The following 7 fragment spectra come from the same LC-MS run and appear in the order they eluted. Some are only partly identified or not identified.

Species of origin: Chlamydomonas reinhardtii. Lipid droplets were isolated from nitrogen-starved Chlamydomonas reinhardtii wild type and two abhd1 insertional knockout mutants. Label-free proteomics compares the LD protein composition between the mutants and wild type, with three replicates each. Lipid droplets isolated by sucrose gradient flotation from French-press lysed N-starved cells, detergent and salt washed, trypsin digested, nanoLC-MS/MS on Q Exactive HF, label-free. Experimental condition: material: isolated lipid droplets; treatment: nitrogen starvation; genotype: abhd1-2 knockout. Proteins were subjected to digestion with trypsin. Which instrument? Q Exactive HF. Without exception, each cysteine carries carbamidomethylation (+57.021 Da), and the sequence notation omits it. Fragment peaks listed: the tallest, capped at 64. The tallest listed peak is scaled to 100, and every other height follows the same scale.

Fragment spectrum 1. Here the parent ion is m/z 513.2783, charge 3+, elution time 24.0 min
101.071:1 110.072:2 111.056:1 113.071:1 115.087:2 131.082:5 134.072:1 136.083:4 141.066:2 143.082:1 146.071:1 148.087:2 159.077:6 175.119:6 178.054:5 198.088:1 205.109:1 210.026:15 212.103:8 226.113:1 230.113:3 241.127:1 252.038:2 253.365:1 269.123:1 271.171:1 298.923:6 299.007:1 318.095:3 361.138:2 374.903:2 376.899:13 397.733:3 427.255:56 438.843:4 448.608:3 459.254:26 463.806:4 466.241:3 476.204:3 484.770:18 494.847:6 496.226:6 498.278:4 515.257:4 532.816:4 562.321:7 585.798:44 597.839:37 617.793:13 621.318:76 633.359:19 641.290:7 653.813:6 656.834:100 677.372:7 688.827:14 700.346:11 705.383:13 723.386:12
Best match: GAGSAAAGRPAPQSAIR - 70%; or another sequence or form - 30%
Annotated peaks: 597.839 -> y12^2+, 633.359 -> y13^2+, 705.383 -> y15^2+, 562.321 -> y11^2+, 175.119 -> y1, 111.056 -> b2-H2O, 101.071 -> a2

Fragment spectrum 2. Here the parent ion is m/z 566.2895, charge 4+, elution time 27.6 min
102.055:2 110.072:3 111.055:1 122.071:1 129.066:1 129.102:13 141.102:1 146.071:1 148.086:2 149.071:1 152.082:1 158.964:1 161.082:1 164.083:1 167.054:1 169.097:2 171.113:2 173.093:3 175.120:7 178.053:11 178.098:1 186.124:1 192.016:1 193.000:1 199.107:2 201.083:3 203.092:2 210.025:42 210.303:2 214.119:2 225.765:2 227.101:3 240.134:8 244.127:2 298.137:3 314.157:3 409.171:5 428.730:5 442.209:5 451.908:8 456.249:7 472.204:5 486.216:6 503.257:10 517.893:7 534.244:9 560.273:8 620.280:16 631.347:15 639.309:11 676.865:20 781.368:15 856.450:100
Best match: QEPAAAAAAEPEAAKPPKGSGKAD - 60%; or another sequence or form - 40%
Annotated peaks: 856.450 -> y9, 676.865 -> y14^2+, 781.368 -> b9, 639.309 -> b7, 534.244 -> y6, 240.134 -> int(PAA), 428.730 -> y9^2+, 409.171 -> b4-NH3, 227.101 -> int(EP), 298.137 -> int(EPA), 102.055 -> immonium E, 199.107 -> int(EP-CO), 169.097 -> int(PA), 214.119 -> int(AAA), 186.124 -> int(KG), 141.102 -> int(PA-CO)

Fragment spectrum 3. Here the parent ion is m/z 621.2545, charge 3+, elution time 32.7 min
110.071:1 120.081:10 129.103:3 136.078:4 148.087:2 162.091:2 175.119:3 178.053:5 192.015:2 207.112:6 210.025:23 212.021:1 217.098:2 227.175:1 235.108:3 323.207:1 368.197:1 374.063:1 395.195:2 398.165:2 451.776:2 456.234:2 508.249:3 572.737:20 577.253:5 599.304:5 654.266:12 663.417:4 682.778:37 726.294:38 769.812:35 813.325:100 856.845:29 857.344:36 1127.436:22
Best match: unassigned

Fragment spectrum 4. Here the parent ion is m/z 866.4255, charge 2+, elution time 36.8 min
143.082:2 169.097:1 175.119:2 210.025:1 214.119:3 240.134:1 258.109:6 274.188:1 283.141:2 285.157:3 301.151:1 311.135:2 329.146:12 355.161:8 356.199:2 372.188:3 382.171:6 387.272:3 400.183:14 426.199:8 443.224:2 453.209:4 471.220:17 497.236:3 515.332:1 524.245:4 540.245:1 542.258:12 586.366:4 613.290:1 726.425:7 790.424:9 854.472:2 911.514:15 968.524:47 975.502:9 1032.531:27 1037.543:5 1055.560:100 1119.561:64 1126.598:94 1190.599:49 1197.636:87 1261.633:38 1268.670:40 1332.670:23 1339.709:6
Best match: AAADAAAASGGQGM(+15.99)AQLVR - 99%
Protein: Phospholipid/glycerol acyltransferase domain-containing protein (CHLRE_17g707300v5, A0A2K3CPD5); Organism: Chlamydomonas reinhardtii
Annotated peaks: 1055.560 -> y11-CH4SO, 1126.598 -> y12-CH4SO, 1197.636 -> y13-CH4SO, 1119.561 -> y11, 1190.599 -> y12, 968.524 -> y10-CH4SO, 1268.670 -> y14-CH4SO, 1261.633 -> y13, 1032.531 -> y10, 1332.670 -> y14, 471.220 -> b6, 400.183 -> b5, 329.146 -> b4, 542.258 -> b7, 975.502 -> y9, 790.424 -> y7, 726.425 -> y7-CH4SO, 382.171 -> b5-H2O, 1339.709 -> y15-CH4SO, 258.109 -> int(AAD), 453.209 -> b6-H2O, 524.245 -> b7-H2O, 586.366 -> y5, 285.157 -> int(AAAA), 372.188 -> a5, 387.272 -> y3, 214.119 -> b3, 311.135 -> b4-H2O, 443.224 -> a6, 143.082 -> b2, 175.119 -> y1, 274.188 -> y2, 301.151 -> a4, 613.290 -> b8, 515.332 -> y4

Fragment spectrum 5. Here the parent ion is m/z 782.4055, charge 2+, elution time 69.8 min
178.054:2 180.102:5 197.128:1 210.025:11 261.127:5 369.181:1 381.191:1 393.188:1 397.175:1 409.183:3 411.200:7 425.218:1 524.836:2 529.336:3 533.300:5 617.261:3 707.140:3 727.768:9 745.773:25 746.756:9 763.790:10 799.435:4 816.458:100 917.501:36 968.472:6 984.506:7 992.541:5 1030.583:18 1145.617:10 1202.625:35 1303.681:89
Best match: LM(+15.99)TGDLTPSVGTVTR - 99%
Protein: ABC transporter domain-containing protein (CHLRE_11g467781v5, A0A2K3D802); Organism: Chlamydomonas reinhardtii
Annotated peaks: 816.458 -> y8, 1303.681 -> y13, 917.501 -> y9, 1202.625 -> y12, 1030.583 -> y10, 1145.617 -> y11, 261.127 -> b2, 533.300 -> y5, 799.435 -> y8-NH3, 197.128 -> b2-CH4SO

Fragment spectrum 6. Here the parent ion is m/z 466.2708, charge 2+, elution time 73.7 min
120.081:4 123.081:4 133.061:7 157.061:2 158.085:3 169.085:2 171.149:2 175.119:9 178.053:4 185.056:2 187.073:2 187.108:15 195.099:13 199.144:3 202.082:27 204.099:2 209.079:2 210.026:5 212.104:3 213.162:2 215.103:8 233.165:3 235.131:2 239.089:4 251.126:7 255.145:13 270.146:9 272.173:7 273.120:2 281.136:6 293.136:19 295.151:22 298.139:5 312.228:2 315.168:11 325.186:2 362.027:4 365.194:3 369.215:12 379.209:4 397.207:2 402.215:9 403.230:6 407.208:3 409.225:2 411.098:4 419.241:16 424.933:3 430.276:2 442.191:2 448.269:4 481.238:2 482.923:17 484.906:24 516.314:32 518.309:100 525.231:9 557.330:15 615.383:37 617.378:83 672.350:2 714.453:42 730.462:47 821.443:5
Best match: SNLVVFPR - 99%
Protein: 60S ribosomal protein L13 (CHLRE_14g630100v5, A8IUV7); Organism: Chlamydomonas reinhardtii
Annotated peaks: 518.309 -> y4, 617.378 -> y5, 730.462 -> y6, 202.082 -> b2, 419.241 -> y3, 255.145 -> y2-NH3, 315.168 -> b3, 175.119 -> y1, 402.215 -> y3-NH3, 272.173 -> y2, 298.139 -> b3-NH3, 120.081 -> immonium F, 199.144 -> int(VV), 213.162 -> int(LV), 171.149 -> int(VV-CO), 397.207 -> b4-NH3, 312.228 -> int(LVV), 185.056 -> b2-NH3
Further peaks fit a co-eluting peptide: DVVVLIDR (2+), giving 215.103 -> b2, 403.230 -> y3, 516.314 -> y4, 615.383 -> y5, 714.453 -> y6

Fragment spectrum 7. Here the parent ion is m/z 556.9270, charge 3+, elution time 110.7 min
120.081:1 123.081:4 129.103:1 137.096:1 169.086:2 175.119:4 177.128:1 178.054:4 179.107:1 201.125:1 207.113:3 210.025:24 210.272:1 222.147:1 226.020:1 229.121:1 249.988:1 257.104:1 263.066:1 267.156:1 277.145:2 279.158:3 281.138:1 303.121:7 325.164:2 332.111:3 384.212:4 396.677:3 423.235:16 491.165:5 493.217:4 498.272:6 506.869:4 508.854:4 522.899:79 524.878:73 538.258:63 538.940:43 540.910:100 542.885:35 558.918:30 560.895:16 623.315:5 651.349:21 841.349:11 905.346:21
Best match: SFDHM(+15.99)VGDLIDFTR - 90%
Protein: Serine aminopeptidase S33 domain-containing protein (CHLRE_17g718600v5, A0A2K3CQ50); Organism: Chlamydomonas reinhardtii
Annotated peaks: 538.258 -> y4, 651.349 -> y5, 905.346 -> b8, 423.235 -> y3, 841.349 -> b8-CH4SO, 175.119 -> y1, 207.113 -> a2, 120.081 -> immonium F